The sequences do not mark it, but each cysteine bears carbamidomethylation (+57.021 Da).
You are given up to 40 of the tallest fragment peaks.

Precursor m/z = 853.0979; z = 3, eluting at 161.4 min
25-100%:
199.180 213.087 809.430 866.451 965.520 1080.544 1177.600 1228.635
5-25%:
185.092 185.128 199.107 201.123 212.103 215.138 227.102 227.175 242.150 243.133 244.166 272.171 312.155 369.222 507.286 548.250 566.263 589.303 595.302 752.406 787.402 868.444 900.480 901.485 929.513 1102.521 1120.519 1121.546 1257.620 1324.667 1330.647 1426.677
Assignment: SLFAM(ox)PETGIGLFPDVGGGYFLPR
Probability: 90%
Modified residues: oxidation on M5; Chemical formula: C120H177N27O33S; Monoisotopic mass: 2556.2723 Da; Mass error: -0.2 ppm; Species: Mus musculus; Observed mass: 2556.272 Da; Residues the ladder does not order: S1-L2, F3-M5, P6-L12, G19-L22, P23-R24
Assignments: 185.092: internal PD-CO, 199.107: internal PE-CO, 201.123: b(2), 213.087: internal PD, 227.102: internal PE, 272.171: y(2), 312.155: internal PDV, 548.250: b(5)-H2O, 566.263: b(5), 589.303: y(11)++, 752.406: y(6), 809.430: y(7), 866.451: y(8), 965.520: y(9), 1080.544: y(10), 1102.521: b(11)-H2O, 1177.600: y(11), 1324.667: y(12)

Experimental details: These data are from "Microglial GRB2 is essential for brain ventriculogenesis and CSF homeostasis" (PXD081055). Source species: Mus musculus. Sample conditions: material: whole brain; genotype: microglia-specific Grb2 knockout (Cx3cr1-Cre Grb2 fl/fl); health: hydrocephalus. The peptides result from digestion with trypsin. Data were collected with HCD fragmentation on Q Exactive Plus.